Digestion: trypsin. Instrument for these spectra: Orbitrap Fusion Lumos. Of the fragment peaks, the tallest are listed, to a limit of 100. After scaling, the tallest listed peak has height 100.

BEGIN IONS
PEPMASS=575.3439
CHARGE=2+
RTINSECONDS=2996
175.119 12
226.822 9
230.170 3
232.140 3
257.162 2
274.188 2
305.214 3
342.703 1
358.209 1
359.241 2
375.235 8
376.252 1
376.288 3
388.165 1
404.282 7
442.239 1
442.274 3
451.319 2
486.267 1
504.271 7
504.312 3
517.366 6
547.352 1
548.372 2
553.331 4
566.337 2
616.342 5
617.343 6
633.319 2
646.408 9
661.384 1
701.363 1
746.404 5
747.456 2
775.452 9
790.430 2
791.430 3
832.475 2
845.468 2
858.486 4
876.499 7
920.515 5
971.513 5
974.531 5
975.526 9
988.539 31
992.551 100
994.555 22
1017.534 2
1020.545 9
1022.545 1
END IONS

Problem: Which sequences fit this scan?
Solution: [TMTpro]-VIEQ[Deamidated]TVR
How sure: very strong
Other possibilities: nothing close

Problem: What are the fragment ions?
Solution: 175.119: y1, 257.162: y2-17, 274.188: y2, 305.214: intact tag, 358.209: y3-17, 375.235: y3, 376.288: a1, 404.282: b1, 486.267: y4-18, 517.366: b2, 566.337: parent-18(2+), 633.319: y5, 646.408: b3, 746.404: y6, 747.456: a4, 775.452: b4, 858.486: b5-18, 876.499: b5